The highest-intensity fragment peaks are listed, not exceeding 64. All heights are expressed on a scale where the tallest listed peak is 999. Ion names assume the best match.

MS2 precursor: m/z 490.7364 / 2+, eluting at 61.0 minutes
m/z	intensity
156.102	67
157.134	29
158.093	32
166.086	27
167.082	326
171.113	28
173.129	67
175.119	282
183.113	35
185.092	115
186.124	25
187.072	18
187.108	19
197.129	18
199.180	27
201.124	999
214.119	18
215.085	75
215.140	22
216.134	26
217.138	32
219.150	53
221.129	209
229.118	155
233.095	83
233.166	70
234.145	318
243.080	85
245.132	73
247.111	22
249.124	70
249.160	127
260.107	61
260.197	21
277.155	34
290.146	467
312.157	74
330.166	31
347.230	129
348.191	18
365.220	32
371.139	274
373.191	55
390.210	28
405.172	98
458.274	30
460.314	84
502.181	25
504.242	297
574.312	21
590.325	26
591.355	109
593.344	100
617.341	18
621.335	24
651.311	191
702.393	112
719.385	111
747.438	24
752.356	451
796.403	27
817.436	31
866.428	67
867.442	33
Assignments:
175.119	y1
290.146	y2
405.172	y3
504.242	y4
651.311	y5
752.356	y6
229.118	b2
330.166	b3
158.093	y1-NH3
312.157	b3-H2O
201.124	a2
197.129	IT-H2O internal
215.140	IT internal
221.129	TF-CO internal
249.124	TF internal
348.191	TFV internal
Peptide matches: {"DITFVDDR": "99%"}
Calculated mass: 979.4611 Da; Mass error: -2.9 ppm; Backbone bonds with an ion: 6 of 7; Observed mass: 979.458 Da

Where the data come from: Recorded for this sample: organism: Thalassiosira pseudonana; strain: CCMP1335; material: whole cells; treatment: cobalt added (no zinc); time: log phase; medium: EDTA-buffered trace metal seawater medium. Peptides were produced with trypsin as the protease. Note that the instrument was Q Exactive.